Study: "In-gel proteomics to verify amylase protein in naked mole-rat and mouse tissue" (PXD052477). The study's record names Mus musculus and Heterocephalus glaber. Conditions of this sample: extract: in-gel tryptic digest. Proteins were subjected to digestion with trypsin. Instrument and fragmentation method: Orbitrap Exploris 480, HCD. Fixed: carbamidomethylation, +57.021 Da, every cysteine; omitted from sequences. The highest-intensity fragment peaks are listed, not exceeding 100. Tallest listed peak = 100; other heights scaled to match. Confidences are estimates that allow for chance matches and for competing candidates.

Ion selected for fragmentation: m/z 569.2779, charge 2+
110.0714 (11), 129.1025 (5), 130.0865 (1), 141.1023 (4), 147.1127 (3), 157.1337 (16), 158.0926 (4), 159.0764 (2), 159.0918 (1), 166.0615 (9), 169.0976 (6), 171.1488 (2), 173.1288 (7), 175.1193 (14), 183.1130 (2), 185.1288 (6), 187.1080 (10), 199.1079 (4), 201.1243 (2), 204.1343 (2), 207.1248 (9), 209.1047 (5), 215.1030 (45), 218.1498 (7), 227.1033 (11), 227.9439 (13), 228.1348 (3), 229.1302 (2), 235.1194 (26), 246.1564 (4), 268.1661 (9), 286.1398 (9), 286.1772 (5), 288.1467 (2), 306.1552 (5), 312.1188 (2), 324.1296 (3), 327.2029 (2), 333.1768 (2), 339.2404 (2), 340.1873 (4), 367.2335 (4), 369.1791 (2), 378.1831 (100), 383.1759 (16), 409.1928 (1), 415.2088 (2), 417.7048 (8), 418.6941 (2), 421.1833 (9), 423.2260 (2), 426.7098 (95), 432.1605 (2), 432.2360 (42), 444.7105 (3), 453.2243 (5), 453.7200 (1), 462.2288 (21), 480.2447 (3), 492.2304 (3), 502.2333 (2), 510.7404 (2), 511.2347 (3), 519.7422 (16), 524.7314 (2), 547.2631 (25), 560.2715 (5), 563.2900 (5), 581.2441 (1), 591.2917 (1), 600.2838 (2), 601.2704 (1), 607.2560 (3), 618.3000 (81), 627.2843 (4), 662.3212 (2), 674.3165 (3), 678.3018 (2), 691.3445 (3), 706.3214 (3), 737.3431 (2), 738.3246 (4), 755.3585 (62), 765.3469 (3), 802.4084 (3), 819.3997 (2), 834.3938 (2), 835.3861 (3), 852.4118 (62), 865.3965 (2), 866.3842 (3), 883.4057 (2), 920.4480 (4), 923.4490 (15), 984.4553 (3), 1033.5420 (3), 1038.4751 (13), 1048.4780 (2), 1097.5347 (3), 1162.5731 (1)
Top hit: VDAPHADWAR (confidence 0.99)
Modifications: none | Chemical formula: C50H72N16O15 | Theoretical neutral mass: 1136.5363 Da | Error: +4.3 ppm | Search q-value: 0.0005 | Protein: Synapsin-2 (Syn2, A0AAX6QK57) | Taxon: Heterocephalus glaber
Fragment matches: 378.1831 [y6(2+)], 426.7098 [y7(2+)], 618.3000 [y5], 755.3585 [y6], 852.4118 [y7], 215.1030 [b2], 432.2360 [y3], 235.1194 [PH internal], 547.2631 [y4], 462.2288 [y8(2+)], 519.7422 [y9(2+)], 923.4490 [y8], 175.1193 [y1], 1038.4751 [y9], 110.0714 [H immonium], 187.1080 [a2], 286.1398 [b3], 207.1248 [PH-CO internal], 421.1833 [DAPH internal], 417.7048 [y7-H2O(2+)], 169.0976 [AP internal], 560.2715 [parent-H2O(2+)], 306.1552 [APH internal], 453.2243 [y8-H2O(2+)], 209.1047 [HA internal], 246.1564 [y2], 141.1023 [AP-CO internal], 158.0926 [y1-NH3], 706.3214 [b7], 324.1296 [HAD internal], 835.3861 [y7-NH3], 229.1302 [y2-NH3], 415.2088 [y3-NH3], 737.3431 [y6-H2O], 678.3018 [PHADWA internal], 834.3938 [y7-H2O], 369.1791 [y6-H2O(2+)], 600.2838 [y5-H2O], 510.7404 [y9-H2O(2+)], 601.2704 [y5-NH3], 453.7200 [y8-NH3(2+)], 159.0918 [W immonium], 591.2917 [b6]